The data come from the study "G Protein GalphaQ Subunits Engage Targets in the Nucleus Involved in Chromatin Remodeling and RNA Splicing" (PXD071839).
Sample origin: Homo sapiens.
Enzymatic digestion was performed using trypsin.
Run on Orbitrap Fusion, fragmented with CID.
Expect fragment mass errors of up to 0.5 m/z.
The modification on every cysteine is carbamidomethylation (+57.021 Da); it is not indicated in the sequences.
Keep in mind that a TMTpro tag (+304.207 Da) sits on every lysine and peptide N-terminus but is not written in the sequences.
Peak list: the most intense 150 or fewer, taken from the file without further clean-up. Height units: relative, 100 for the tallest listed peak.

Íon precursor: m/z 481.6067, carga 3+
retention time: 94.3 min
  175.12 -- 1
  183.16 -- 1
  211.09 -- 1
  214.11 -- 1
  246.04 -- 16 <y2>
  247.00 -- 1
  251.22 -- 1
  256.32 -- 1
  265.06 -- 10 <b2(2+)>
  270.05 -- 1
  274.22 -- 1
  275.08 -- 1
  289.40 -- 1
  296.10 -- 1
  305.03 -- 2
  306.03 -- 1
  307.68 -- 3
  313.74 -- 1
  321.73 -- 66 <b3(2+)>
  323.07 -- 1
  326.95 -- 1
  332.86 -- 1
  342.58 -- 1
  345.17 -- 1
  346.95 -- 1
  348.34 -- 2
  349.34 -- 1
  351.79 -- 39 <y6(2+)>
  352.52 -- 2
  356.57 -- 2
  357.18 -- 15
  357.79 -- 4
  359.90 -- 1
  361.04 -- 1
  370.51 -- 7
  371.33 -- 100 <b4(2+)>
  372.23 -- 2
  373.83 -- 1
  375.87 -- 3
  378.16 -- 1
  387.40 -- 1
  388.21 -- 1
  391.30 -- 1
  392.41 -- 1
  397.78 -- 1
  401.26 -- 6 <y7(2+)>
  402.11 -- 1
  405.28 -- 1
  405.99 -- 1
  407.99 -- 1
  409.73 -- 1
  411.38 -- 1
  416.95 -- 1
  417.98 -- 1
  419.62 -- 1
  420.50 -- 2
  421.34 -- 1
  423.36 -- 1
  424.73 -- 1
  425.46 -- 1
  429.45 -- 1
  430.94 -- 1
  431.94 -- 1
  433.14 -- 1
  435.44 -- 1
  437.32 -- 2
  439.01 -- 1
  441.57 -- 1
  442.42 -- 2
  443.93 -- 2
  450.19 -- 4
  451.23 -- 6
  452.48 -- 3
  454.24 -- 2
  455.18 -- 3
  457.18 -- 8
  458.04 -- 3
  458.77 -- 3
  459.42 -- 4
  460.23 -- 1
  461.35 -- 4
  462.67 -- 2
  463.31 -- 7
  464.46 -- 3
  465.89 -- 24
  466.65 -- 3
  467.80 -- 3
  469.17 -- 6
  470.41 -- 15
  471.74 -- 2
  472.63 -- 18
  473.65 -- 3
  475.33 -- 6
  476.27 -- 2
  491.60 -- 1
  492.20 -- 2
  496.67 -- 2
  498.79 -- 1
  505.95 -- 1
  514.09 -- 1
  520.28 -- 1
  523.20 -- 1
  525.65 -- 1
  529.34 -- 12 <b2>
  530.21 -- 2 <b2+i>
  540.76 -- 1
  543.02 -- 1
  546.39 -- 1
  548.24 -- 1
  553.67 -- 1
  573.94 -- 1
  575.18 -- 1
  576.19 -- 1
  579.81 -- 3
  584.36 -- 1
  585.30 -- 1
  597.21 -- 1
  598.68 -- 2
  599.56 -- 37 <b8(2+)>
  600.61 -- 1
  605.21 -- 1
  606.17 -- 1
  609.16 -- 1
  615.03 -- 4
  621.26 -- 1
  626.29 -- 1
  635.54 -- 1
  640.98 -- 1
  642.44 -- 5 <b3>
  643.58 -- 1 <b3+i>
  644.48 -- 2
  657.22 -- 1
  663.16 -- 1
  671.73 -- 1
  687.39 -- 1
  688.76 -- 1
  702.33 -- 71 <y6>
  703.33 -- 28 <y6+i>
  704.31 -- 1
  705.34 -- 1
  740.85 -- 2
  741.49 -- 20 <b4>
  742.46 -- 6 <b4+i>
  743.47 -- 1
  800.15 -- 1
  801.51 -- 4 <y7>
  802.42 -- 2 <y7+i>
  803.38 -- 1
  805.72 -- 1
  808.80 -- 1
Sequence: SHLVPLMDAR 0.99
Intensity explained: 60%; Source protein: Kinesin-like protein KIF16B (KIF16B, Q96L93); Location: 1108-1117